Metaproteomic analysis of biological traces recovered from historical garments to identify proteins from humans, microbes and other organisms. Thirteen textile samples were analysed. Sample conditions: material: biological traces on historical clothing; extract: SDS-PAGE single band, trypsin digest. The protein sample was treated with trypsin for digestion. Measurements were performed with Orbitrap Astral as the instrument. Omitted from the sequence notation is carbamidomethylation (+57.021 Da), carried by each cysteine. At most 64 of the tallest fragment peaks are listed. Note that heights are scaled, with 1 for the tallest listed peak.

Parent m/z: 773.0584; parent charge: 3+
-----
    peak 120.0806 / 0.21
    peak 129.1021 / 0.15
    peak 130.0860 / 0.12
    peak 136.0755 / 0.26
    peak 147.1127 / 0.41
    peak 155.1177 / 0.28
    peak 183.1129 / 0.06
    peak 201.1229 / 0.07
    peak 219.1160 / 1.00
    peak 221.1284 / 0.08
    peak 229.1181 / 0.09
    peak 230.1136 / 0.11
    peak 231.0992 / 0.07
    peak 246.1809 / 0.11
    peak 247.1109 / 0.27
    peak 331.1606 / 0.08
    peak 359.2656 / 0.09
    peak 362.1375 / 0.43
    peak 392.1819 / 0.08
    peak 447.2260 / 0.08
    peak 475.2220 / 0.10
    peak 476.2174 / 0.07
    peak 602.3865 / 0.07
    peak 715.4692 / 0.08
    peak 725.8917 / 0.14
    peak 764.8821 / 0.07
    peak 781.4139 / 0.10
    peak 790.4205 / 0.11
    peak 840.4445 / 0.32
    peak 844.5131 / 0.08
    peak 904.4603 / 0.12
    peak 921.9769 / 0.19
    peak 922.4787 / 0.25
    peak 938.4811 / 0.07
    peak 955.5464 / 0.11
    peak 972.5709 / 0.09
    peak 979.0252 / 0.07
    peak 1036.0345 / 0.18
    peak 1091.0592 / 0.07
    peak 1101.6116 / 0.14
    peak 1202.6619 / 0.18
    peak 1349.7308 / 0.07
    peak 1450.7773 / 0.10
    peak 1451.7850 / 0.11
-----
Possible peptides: {"M[Oxidation]VDLYTQTFTEQELKDLVK": 0.99}
Modifications: oxidation on M1
Monoisotopic mass: 2316.1559 Da
Share of listed intensity explained: 87%
Bonds covered: 15 of 18
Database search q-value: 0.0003
Fragment ions: 147.11 -> y1 | 246.18 -> y2 | 359.27 -> y3 | 602.39 -> y5 | 715.47 -> y6 | 844.51 -> y7 | 972.57 -> y8 | 1101.61 -> y9 | 1202.66 -> y10 | 1349.73 -> y11 | 1450.78 -> y12 | 725.89 -> y12++ | 840.44 -> y14++ | 921.98 -> y15++ | 1036.03 -> y17++ | 247.11 -> b2 | 362.14 -> b3 | 475.22 -> b4 | 129.10 -> y1-H2O | 130.09 -> y1-NH3 | 955.55 -> y8-NH3 | 781.41 -> y13-NH3++ | 183.11 -> b2-CH4SO | 219.12 -> a2 | 447.23 -> a4 | 201.12 -> internal DL-CO | 229.12 -> internal DL | 230.11 -> internal TQ | 231.10 -> internal TE | 331.16 -> internal TQT | 392.18 -> internal DLY | 120.08 -> imm(F) | 136.08 -> imm(Y) | 922.48 -> y15++ 13C | 1451.79 -> y12 13C